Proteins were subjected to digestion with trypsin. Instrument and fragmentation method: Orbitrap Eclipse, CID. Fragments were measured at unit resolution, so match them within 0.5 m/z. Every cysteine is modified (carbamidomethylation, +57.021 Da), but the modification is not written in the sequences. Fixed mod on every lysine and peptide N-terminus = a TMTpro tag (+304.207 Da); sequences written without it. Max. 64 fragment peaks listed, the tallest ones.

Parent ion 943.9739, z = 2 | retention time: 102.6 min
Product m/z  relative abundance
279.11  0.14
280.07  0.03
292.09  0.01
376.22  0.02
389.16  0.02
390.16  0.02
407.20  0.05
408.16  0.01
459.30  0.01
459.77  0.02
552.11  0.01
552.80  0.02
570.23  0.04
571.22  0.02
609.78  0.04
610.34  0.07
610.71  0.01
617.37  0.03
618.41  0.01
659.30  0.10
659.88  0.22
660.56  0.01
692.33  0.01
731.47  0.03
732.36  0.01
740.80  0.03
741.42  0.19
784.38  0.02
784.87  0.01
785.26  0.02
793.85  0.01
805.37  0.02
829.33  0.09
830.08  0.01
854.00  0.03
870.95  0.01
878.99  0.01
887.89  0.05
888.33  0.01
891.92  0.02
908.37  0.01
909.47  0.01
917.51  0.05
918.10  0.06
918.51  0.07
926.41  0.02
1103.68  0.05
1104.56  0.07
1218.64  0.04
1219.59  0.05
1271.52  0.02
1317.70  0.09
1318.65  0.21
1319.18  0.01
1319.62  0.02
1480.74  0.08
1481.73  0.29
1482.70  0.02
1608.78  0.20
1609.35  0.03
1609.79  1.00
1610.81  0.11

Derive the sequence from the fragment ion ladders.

The 2+ precursor ion, m/z 943.9739, has neutral mass 1885.933 Da.

The y-ion series, read from the C-terminus, with a start of 19.018 (water plus a proton):
y2 279.11: +260.09 = possibly E + M, or F + L/I, or L/I + M(+15.99), or P + Y (order not shown)
y3 407.20: +128.09 = Q
y4 570.23: +163.03 = Y
y6 784.38: +214.15 = possibly D + V, or L/I + T (order not shown)
From the end of the y ladder to the whole peptide (MH+): 1102.56 = unidentified residues

Reading the b ions from the N-terminus, with a proton (1.007) as the start:
b1 376.22: +375.21 = A with the terminal +304.21
b? 617.37: +241.15 = possibly L/I + Q (order not shown)
b? 731.47: +114.10 = N
b? 917.51: +186.04 = W
b? 1103.68: +186.17 = W
b? 1218.64: +114.96 = D
b? 1317.70: +99.06 = V
b? 1480.74: +163.04 = Y
b? 1608.78: +128.04 = Q
Gap from the last b ion to MH+ - H2O: 260.15 = possibly E + M, or F + L/I, or L/I + M(+15.99), or P + Y (order not shown)

Sequence with mass gaps: A<gap 241.15>NWWDVYQ<gap 260.09>.

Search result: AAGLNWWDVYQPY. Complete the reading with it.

Gap 241.15 -> AGL (241.143)
Gap 260.09 -> PY (260.116)
Calculated mass 1885.932 Da; observed 1885.933 Da.

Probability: 99%
Fragment annotation: y2 = 279.11 | y3 = 407.20 | y4 = 570.23 | y6 = 784.38 | b1 = 376.22 | b4 = 617.37 | b5 = 731.47 | b6 = 917.51 | b7 = 1103.68 | b8 = 1218.64 | b9 = 1317.70 | b10 = 1480.74 | b11 = 1608.78 | y3-H2O = 389.16 | y3 13C = 408.16 | y4 13C = 571.22 | b4 13C = 618.41 | b5 13C = 732.36